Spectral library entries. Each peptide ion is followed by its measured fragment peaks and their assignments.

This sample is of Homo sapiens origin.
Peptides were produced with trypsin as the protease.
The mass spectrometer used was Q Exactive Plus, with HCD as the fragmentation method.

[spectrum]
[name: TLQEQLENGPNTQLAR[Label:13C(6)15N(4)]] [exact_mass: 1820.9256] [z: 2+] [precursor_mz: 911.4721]
       m/z  rel. int. Annotation
   185.127         23         y1
   187.144         58         a2
   215.140         27         b2
   240.099         10 int(QE-H2O)
   241.083         11
   242.151         13    int(LQ)
   256.165         21         y2
   258.109         39    int(QE)
   343.198         29         b3
   369.142         27
   369.248         17         y3
   371.197         10
   386.168         25   int(QEQ)
   454.230         14     b4-H2O
   472.240         25         b4
   482.230         10
   497.310         14         y4
   598.350         13         y5
   600.302         14         b5
   713.388         12         b6
   786.901         11
   795.403         14  y14-H2O^2
   809.453         47         y7
   856.513         22
   866.475         93         y8
   893.434         12
   963.492         11     y9-NH3
   980.515         90         y9
  1091.547         11    y10-H2O
  1092.533         16    b10-H2O
  1108.573         13
  1109.559        100        y10
  1205.614         13    y11-NH3
  1222.644         78        y11
  1333.677         16    y12-NH3
  1350.700         41        y12
  1462.748         12
  1479.750         51        y13
  1590.804         11
  1607.815         11        y14
Confidence: 0.99